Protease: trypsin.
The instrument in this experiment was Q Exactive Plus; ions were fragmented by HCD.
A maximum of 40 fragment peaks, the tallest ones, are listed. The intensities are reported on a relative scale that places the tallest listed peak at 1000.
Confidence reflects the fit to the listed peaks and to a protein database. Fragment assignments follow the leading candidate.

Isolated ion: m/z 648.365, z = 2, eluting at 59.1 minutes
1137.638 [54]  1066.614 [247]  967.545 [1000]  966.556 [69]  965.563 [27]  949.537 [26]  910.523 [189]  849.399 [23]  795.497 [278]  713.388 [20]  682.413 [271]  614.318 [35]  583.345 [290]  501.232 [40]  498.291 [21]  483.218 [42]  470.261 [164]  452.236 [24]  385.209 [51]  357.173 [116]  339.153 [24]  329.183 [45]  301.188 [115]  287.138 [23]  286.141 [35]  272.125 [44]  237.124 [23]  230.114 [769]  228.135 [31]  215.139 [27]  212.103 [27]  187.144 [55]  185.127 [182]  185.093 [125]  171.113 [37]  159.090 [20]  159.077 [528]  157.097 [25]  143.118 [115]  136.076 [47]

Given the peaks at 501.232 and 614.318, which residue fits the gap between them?
The gap is 113.086, which matches leucine or isoleucine (L/I), residue mass 113.084.

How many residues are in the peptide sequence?
13 residues.

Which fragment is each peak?
185.127: y1 +R(+10), 357.173: y3 +GD, 470.261: y4 +I, 583.345: y5 +I, 682.413: y6 +V, 795.497: y7 +L, 910.523: y8 +D, 967.545: y9 +G, 1066.614: y10 +V, 159.077: b2 +TG, 230.114: b3 +A, 329.183: b4 +V, 501.232: b6 +GD, 614.318: b7 +L, 713.388: b8 +V, 949.537: y9-H2O, 212.103: b3-H2O, 483.218: b6-H2O, 301.188: a4, 143.118: internal AV-CO, 157.097: internal VG, 171.113: internal AV, 228.135: internal GAV, 272.125: internal VGD, 286.141: internal GDL, 385.209: internal VGDL

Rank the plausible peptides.
1. TGAVGDLVIIGDR(+10) (prob. 99%)

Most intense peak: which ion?
For m/z 967.545, the assignment is y9: the last 9 residues (GDLVIIGDR), charge 1+.